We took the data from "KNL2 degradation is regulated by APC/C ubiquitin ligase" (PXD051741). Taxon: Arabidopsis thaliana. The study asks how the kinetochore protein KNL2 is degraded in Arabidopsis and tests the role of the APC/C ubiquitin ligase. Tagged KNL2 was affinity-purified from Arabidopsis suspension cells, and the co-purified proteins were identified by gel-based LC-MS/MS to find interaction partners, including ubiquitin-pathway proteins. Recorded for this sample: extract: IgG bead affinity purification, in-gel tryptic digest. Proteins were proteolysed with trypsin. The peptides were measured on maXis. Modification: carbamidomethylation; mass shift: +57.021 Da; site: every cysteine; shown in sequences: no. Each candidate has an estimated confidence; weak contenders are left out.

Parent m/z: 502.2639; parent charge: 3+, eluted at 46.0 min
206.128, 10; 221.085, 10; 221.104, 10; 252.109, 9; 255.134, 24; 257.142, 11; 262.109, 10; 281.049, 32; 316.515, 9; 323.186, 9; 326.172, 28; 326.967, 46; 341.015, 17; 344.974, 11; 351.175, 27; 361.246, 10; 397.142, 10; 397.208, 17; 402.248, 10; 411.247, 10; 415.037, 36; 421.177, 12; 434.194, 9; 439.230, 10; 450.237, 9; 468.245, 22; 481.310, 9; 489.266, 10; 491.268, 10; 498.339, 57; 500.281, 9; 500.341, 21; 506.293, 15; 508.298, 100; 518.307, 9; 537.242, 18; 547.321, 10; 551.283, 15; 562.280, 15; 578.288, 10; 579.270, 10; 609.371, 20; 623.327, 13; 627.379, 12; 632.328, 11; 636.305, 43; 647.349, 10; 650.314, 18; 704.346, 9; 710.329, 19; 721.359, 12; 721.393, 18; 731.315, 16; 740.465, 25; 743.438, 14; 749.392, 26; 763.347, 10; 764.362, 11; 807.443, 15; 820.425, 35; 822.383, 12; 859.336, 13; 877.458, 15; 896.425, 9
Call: (+26.02)-IDAAATEALDPHVR - 90%
Monoisotopic mass: 1503.7682 Da
Error: +1.1 ppm
Bond coverage: 8 of 13
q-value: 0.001
Observed mass: 1503.770 Da
Fragment ions:
206.128	y3^2
255.134	b2
326.172	b3
397.208	b4
411.247	y3
450.237	b5-18
468.245	b5
491.268	y4-17
508.298	y4
551.283	b6-18
623.327	y5
807.443	y7